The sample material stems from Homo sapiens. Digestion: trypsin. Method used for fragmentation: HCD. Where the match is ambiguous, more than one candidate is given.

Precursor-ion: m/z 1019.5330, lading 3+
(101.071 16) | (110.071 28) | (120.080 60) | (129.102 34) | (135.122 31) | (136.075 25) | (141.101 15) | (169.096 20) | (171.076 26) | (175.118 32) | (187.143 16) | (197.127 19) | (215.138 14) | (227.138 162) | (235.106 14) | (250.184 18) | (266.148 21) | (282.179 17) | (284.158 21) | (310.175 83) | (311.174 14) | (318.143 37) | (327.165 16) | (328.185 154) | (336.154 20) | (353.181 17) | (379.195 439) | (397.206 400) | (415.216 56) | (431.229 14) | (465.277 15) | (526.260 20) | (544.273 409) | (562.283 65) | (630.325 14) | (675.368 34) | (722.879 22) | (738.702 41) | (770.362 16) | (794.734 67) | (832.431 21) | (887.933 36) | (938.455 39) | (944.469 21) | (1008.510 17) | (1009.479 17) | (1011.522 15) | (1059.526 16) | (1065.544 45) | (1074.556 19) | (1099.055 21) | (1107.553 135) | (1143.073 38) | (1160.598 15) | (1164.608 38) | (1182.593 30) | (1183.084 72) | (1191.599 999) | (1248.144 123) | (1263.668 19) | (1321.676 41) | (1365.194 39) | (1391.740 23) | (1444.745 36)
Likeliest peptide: [Acetyl]-ALTSFLPAPTQLSQDQLEAEEKARSQR
Chance of being right: 0.90
Formula: C131H214N38O46
Monoisotopic mass: 3055.5574 Da
Precursor mass error: +6.5 ppm
Bonds covered: 13 of 26
Protein's organism: Homo sapiens
Order not shown by the fragments: A1-L2, P9-T10, S13-D15, Q16-E18, A19-Q26
Fragment matches: 101.071 imm Q; 120.080 imm F; 141.101 internal PA-CO; 169.096 internal PA; 175.118 y1; 187.143 internal LT-CO; 197.127 internal LT-H2O; 215.138 internal LT; 227.138 b2; 235.106 internal SF; 266.148 internal PAP; 282.179 internal LPA; 310.175 b3-H2O; 318.143 internal TSF-H2O; 327.165 internal PTQ; 328.185 b3; 336.154 internal TSF; 397.206 b4-H2O; 415.216 b4; 544.273 b5-H2O; 562.283 b5; 675.368 b6; 722.879 y12++; 887.933 y15++; 944.469 y16++; 1008.510 y17++; 1074.556 y9; 1107.553 y19++; 1143.073 y20++; 1182.593 y21-H2O++; 1183.084 y21-NH3++; 1191.599 y21++; 1248.144 y22++; 1321.676 y23++; 1365.194 y24++; 1444.745 y12